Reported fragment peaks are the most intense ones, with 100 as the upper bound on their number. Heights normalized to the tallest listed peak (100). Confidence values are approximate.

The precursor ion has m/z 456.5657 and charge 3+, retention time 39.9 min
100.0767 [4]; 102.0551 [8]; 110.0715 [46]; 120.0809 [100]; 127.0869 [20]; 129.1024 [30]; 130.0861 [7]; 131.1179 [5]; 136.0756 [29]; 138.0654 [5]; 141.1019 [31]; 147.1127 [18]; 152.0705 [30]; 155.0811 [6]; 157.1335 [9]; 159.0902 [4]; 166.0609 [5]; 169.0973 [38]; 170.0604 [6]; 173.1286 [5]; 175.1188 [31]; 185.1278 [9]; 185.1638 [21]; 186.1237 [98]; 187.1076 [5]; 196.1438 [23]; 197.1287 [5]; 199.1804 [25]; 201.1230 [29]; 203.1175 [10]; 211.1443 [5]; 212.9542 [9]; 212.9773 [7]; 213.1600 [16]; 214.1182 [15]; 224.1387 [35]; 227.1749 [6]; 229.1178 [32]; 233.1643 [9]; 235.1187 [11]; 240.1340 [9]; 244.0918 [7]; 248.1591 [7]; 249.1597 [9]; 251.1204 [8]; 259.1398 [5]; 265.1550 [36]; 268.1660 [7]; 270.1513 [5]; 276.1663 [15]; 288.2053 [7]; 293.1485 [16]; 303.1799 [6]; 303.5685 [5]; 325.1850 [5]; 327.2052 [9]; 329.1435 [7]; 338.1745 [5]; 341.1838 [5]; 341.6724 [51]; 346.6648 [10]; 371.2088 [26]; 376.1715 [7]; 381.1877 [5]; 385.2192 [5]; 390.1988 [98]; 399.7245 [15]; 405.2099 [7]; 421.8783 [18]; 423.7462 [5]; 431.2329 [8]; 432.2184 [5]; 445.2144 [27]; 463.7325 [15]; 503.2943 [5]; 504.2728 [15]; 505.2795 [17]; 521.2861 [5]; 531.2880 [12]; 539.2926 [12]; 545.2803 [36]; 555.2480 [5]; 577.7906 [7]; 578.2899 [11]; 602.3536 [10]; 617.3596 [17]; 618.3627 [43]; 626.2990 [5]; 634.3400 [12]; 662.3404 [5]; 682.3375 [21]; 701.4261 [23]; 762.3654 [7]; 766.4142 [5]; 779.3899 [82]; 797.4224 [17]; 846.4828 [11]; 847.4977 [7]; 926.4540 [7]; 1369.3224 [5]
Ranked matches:
1. NVDLFPHNQQR, 99%
Molecular formula: C59H90N20O18
Monoisotopic mass: 1366.6742 Da
Mass error: +0.8 ppm
Matched intensity: 38%
Protein: Solute carrier family 12 member 7 (SLC12A7, A0AAA9SNA1)
Organism: Bos taurus
Precursor neutral mass: 1366.675 Da
Order taken from the database: N1-V2
Peak annotations: y1 (175.1188), y2 (303.1799), y3 (431.2329), y4 (545.2803), y5 (682.3375), y5(2+) (341.6724), y6 (779.3899), y6(2+) (390.1988), y7 (926.4540), y7(2+) (463.7325), y9(2+) (577.7906), b2 (214.1182), b3 (329.1435), y6-17 (762.3654), a2 (186.1237), H immonium (110.0715), F immonium (120.0809)

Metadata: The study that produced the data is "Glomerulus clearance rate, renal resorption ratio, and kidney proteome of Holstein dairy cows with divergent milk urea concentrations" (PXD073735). This one is from Bos taurus. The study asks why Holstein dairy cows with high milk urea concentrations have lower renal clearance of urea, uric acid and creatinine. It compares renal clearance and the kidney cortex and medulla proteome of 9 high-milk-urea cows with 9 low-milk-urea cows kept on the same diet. Digested with trypsin. Data acquired on Q Exactive HF.